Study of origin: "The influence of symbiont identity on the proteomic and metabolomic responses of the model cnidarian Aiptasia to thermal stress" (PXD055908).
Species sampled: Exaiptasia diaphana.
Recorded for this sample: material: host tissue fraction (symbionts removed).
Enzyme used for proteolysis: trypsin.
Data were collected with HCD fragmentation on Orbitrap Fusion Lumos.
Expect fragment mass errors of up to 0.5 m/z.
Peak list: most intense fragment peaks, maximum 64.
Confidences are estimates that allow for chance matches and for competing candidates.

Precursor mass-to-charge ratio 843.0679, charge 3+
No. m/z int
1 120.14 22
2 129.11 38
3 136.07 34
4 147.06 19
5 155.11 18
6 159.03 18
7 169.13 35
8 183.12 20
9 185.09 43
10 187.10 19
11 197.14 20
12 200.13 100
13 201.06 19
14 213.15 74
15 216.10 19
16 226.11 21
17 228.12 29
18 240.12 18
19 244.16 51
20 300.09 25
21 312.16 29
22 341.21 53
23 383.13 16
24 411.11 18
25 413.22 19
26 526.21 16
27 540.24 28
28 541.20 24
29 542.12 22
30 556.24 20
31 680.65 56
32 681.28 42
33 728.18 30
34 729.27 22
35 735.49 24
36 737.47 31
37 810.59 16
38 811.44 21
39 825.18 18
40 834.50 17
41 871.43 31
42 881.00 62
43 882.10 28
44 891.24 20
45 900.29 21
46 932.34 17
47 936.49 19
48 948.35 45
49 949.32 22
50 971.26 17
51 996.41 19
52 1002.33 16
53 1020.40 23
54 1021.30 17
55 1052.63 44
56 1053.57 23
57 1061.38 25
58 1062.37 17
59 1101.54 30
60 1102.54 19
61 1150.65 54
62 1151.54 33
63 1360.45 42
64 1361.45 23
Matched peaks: [(120.14, "immonium F"), (129.11, "y1-H2O+"), (136.07, "immonium Y"), (147.06, "y1+"), (200.13, "a2+"), (226.11, "y2-H2O+"), (228.12, "b2+"), (244.16, "y2+"), (413.22, "y3-NH3+"), (881.00, "y14++"), (900.29, "y6+"), (936.49, "y15-H2O++"), (971.26, "y7+"), (1052.63, "y17++"), (1150.65, "y19++")]
Candidate: NIPVDVEPQKDGTYAC(cam)FYE(cam)PK
Assignment confidence: low, 40%